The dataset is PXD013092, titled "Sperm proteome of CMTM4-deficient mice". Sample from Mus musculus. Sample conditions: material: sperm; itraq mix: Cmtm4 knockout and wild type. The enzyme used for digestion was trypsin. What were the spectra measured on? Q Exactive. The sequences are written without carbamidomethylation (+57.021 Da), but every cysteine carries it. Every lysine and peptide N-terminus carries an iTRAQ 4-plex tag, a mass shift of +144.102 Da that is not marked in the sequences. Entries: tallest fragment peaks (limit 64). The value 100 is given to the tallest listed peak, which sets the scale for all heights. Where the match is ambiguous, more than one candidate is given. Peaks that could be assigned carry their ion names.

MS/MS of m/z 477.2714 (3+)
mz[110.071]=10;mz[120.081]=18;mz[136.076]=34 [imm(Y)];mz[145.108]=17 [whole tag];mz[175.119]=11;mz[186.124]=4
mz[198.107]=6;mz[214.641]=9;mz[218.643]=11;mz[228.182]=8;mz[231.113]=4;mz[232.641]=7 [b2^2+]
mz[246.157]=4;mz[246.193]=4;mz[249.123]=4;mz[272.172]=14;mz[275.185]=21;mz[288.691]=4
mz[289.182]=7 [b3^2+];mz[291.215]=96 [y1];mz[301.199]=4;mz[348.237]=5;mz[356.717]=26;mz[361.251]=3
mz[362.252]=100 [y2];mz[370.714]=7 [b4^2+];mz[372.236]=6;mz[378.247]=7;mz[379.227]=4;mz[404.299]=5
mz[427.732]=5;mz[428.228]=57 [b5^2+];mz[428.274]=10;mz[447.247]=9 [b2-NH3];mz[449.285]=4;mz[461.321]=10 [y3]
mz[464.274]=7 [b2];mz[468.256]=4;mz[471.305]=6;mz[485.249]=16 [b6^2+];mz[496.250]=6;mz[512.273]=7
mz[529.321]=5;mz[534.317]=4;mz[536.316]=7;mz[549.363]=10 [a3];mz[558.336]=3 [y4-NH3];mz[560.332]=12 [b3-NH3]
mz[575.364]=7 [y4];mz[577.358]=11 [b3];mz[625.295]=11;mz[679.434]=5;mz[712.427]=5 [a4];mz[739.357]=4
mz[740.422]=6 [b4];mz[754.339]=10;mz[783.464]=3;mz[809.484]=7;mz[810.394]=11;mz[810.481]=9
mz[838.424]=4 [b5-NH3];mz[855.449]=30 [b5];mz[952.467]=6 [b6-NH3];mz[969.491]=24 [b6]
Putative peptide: RYIYDNVAK
P(correct): 0.99
Other candidates: none
PTMs: only the fixed ones
Chemical formula: C60[13C]6H104N16[15N]2O17
Precursor mass error: -3.2 ppm
Cleavages seen: 7 of 8
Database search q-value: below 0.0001
Protein: Reticulocalbin-1 (Rcn1, Q05186)
Location: 108-116
Protein's organism: Mus musculus
Observed mass: 1428.792 Da